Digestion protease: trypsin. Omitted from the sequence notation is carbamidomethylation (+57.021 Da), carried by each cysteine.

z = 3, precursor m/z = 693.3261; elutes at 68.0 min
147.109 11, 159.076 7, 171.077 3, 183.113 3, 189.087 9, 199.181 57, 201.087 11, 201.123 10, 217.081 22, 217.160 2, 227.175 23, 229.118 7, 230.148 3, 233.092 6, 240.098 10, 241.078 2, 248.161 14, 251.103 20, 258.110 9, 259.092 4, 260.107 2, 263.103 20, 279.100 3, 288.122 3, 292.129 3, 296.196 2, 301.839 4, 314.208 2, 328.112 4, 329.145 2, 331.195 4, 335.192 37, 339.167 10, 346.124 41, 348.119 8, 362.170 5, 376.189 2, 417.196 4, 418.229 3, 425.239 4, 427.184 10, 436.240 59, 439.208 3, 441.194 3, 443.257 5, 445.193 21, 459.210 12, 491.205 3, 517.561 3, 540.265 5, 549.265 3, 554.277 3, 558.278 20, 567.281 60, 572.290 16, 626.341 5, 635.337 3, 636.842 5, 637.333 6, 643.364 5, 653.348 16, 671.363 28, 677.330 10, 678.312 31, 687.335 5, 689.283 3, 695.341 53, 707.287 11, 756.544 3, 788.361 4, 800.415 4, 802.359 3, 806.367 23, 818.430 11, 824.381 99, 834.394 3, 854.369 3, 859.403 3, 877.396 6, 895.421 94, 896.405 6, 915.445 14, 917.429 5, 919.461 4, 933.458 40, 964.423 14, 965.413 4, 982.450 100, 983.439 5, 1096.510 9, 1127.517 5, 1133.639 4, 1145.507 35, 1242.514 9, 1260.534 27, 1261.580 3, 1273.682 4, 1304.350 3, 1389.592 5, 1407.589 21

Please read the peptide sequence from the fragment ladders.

The neutral mass of the precursor (m/z 693.3261, 3+) is 2076.956 Da.

y series, C-terminal residue first, counted from water plus a proton (19.018):
y2 248.161: +229.143 = a gap consistent with K + T
y3 335.192: +87.031 = S
y4 436.240: +101.048 = T
y5 567.281: +131.041 = M
y6 695.341: +128.060 = Q
y7 824.381: +129.040 = E
y8 895.421: +71.040 = A
y9 982.450: +87.029 = S
y10 1145.507: +163.057 = Y
y11 1260.534: +115.027 = D
y12 1407.589: +147.055 = F
What is left from the last y ion to MH+: 670.37 = an unresolved gap

The b series is read from the N-terminus and starts from a proton (1.007):
b2 227.175: +226.168 = maybe L/I + L/I
b3 314.208: +87.033 = S
b4 443.257: +129.049 = E
b5 572.290: +129.033 = E
b6 671.363: +99.073 = V
b7 818.430: +147.067 = F
b8 933.458: +115.028 = D
b9 1096.510: +163.052 = Y

Combined: [226.168 Da]SEEVFDYSAEQMTS[229.143 Da]. These steps give only the mass of each gap.

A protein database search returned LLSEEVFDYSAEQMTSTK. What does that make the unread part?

The gap of 226.168 is LL, calculated 226.168.
The gap of 229.143 is TK, calculated 229.143.
The whole peptide comes to 2076.956 Da, against 2076.956 measured.

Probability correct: 99%
Peak annotations:
248.161: y2
335.192: y3
436.240: y4
567.281: y5
695.341: y6
824.381: y7
895.421: y8
982.450: y9
1145.507: y10
1260.534: y11
1407.589: y12
227.175: b2
314.208: b3
443.257: b4
572.290: b5
671.363: b6
818.430: b7
933.458: b8
1096.510: b9
230.148: y2-H2O
418.229: y4-H2O
549.265: y5-H2O
677.330: y6-H2O
678.312: y6-NH3
339.167: y6-H2O++
806.367: y7-H2O
877.396: y8-H2O
439.208: y8-H2O++
964.423: y9-H2O
965.413: y9-NH3
1127.517: y10-H2O
1242.514: y11-H2O
1389.592: y12-H2O
296.196: b3-H2O
425.239: b4-H2O
554.277: b5-H2O
653.348: b6-H2O
800.415: b7-H2O
915.445: b8-H2O
199.181: a2
643.364: a6
687.335: p-H2O+++
159.076: int SA
171.077: int TS-H2O
183.113: int LS-H2O
189.087: int TS
201.087: int AE
201.123: int LS
217.081: int SE
229.118: int EV
233.092: int YS-H2O
240.098: int EQ-H2O
251.103: int YS
258.110: int EQ
259.092: int EE
260.107: int QM
263.103: int FD
279.100: int DY
328.112: int SEE-H2O
329.145: int AEQ
346.124: int SEE
362.170: int VFD
376.189: int EVF
445.193: int SEEV
459.210: int LSEE